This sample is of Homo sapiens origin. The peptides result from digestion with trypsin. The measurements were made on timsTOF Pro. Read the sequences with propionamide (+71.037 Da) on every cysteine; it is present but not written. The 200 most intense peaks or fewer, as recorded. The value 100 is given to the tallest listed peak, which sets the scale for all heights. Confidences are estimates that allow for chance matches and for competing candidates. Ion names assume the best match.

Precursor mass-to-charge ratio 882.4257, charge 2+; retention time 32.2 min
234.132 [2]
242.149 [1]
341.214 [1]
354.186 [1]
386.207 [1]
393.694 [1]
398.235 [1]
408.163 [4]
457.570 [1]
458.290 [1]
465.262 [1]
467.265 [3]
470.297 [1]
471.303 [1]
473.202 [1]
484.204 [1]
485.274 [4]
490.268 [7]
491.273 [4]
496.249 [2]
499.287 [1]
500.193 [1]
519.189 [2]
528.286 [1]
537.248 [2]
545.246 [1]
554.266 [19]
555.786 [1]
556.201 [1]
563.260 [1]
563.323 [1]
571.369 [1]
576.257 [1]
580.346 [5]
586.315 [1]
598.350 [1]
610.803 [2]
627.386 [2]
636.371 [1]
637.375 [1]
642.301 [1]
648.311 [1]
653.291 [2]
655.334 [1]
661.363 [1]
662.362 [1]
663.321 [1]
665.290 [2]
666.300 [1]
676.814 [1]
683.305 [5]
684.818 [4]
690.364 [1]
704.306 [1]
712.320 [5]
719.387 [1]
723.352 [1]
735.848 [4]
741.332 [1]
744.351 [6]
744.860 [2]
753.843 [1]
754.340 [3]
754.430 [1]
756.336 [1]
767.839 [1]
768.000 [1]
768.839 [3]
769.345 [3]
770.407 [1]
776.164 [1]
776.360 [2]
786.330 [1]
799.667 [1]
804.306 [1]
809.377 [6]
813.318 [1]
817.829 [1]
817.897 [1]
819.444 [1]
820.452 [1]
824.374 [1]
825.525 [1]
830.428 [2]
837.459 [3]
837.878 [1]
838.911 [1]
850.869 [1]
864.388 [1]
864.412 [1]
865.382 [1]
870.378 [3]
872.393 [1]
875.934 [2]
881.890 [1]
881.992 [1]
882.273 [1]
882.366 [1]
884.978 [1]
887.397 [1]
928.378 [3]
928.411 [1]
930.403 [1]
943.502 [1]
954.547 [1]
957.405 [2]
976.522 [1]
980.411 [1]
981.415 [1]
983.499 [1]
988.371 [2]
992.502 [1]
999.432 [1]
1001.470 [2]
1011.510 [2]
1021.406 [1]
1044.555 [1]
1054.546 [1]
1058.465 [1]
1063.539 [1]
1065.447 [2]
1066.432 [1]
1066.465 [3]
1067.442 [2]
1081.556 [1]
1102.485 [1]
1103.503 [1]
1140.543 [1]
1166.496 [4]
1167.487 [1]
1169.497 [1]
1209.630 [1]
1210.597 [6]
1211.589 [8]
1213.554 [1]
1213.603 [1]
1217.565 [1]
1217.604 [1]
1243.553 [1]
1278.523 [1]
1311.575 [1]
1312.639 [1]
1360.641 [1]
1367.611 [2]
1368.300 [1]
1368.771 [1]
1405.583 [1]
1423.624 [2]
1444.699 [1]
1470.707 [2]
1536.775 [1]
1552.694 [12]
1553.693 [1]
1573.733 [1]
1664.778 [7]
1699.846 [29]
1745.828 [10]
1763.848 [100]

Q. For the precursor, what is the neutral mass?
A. 1762.837 Da, where the mass equals 2 times (m/z − 1.00728).

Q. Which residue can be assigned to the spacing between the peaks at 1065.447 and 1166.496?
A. The interval measures 101.049 and matches threonine (T), residue mass 101.048.

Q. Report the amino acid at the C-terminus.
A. Lysine, K.

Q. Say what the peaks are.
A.
ion	m/z
y4+	554.266
y5+	683.305
y6+	754.340
y7+	928.378
y8+	1065.447
y9+	1166.496
y12+	1423.624
y12++	712.320
y13++	776.360
y14+	1664.778
b3+	341.214
b4+	398.235
b5+	485.274
b6+	598.350
b10+	1081.556
b11+	1210.597
b13+	1470.707
b13++	735.848
b14++	809.377
y4-CH4SO+	490.268
y4-NH3+	537.248
y5-H2O+	665.290
y7-CH4SO+	864.388
y13-CH4SO++	744.351
y13-NH3++	767.839
y14-NH3++	824.374
b5-H2O+	467.265
b6-H2O+	580.346
b8-NH3+	819.444
b9-H2O+	992.502
b10-H2O+	1063.539
p+	1763.848
y4-CH4SO+ 13C	491.273

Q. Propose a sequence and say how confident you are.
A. VLQGSITHCAEPYM[Oxidation]K
Confidence: secure

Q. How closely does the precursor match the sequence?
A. Error -0.8 ppm vs. calculated m/z 882.4264.

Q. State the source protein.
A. Dedicator of cytokinesis protein 9 (DOCK9, Q9BZ29), residues 482 to 496.

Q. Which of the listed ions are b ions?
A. b3, b4, b5, b6, b10, b11, b13 and b14.

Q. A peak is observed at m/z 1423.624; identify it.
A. m/z 1423.624 represents y12+, namely the last 12 residues (GSITHCAEPYMK), charge 1+.